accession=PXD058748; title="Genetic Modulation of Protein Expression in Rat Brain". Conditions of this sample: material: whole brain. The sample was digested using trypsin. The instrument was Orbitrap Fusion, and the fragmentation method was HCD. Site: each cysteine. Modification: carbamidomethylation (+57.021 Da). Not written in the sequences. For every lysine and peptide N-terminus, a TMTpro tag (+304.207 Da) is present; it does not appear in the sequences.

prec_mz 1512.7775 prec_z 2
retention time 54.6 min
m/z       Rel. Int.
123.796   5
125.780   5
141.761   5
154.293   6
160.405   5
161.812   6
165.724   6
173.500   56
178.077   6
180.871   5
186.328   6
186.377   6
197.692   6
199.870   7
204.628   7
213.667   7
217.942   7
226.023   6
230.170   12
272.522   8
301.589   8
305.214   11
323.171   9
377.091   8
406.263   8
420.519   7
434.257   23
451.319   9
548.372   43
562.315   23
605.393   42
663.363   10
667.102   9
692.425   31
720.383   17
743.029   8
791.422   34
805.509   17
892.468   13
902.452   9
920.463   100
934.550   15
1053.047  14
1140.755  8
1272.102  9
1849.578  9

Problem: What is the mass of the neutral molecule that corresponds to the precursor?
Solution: 3023.540 Da, which is the difference m/z − 1.00728 multiplied by 2.

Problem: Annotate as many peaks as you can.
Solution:
451.32 → y1 +K
548.37 → y2 +P
605.39 → y3 +G
692.43 → y4 +S
805.51 → y5 +L
934.55 → y6 +E
1053.05 → y17(2+)
434.26 → b1 +E
562.32 → b3 +GA
663.36 → b4 +T
720.38 → b5 +G
791.42 → b6 +A
920.46 → b7 +E
902.45 → b7-18
406.26 → a1
892.47 → a7
323.17 → internal PPQ
305.21 → intact tag

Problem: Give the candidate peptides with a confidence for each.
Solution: EGATGAEPPQTETTSESLELSGPK
Est. probability: 0.99
Runners-up: none found